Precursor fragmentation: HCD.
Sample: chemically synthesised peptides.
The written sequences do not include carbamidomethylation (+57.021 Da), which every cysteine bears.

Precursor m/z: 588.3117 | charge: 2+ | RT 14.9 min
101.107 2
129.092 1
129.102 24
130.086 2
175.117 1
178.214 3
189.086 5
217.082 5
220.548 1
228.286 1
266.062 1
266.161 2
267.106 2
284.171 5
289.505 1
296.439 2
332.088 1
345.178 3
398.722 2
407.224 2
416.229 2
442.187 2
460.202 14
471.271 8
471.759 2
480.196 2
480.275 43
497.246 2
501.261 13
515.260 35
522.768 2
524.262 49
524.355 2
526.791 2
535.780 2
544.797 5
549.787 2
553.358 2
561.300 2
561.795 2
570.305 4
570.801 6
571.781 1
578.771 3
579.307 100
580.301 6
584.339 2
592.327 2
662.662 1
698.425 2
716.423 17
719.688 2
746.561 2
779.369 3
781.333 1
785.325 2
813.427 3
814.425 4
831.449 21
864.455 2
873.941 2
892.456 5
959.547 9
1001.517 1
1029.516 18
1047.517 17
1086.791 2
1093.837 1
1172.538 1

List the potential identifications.
SEKDYRLHK
ID confidence: 0.99

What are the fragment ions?
579.307,p-18^2+
480.275,y7^2+
515.260,b8^2+
129.102,y1-18
831.449,y6
1029.516,b8
716.423,y5
460.202,b4
959.547,y7
471.271,y7-18^2+
284.171,y2
892.456,b7
544.797,y8^2+
189.086,a2
217.082,b2
814.425,y6-17
345.178,b3
779.369,b6
553.358,y4
471.759,y7-17^2+
130.086,y1-17
266.161,y2-18
416.229,y6^2+
407.224,y6-18^2+
101.107,K immonium
864.455,a7
1001.517,a8

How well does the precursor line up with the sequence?
Since the calculated m/z is 588.3120, the error works out to -0.5 ppm.

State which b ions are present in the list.
b2, b3, b4, b6, b7 and b8.